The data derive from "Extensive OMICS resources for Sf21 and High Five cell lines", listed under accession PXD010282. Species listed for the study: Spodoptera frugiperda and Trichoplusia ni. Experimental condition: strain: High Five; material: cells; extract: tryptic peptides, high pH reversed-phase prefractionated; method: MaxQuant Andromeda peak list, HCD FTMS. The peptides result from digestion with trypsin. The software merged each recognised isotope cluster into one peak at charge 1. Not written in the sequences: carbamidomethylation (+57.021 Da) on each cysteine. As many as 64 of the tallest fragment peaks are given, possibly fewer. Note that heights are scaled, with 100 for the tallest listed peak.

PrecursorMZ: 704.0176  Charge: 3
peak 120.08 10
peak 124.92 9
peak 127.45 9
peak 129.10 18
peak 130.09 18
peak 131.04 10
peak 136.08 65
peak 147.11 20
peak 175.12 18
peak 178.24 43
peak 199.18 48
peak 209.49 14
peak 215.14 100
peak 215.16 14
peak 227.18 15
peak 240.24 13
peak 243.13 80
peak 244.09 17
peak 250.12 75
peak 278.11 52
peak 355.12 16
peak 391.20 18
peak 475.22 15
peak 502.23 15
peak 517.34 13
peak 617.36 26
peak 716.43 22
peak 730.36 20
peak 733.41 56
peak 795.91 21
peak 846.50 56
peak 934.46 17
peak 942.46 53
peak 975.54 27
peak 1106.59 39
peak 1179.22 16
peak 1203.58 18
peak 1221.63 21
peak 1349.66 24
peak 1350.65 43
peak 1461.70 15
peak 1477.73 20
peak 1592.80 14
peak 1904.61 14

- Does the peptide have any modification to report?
  No, none to report.

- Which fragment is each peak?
  147.11 is y1, 517.34 is y4, 733.41 is y6, 846.50 is y7, 975.54 is y8, 1106.59 is y9, 1349.66 is y11, 1477.73 is y12, 795.91 is y13²⁺, 934.46 is y15²⁺, 243.13 is b2, 129.10 is y1-H2O, 130.09 is y1-NH3, 1203.58 is y10-NH3, 730.36 is y12-H2O²⁺, 502.23 is b4-H2O, 215.14 is a2, 244.09 is int. EN, 250.12 is int. NY-CO, 278.11 is int. NY, 391.20 is int. NYI, 136.08 is immonium Y

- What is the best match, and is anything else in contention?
  LENYIQENMELTDKLEK
P(correct): 0.99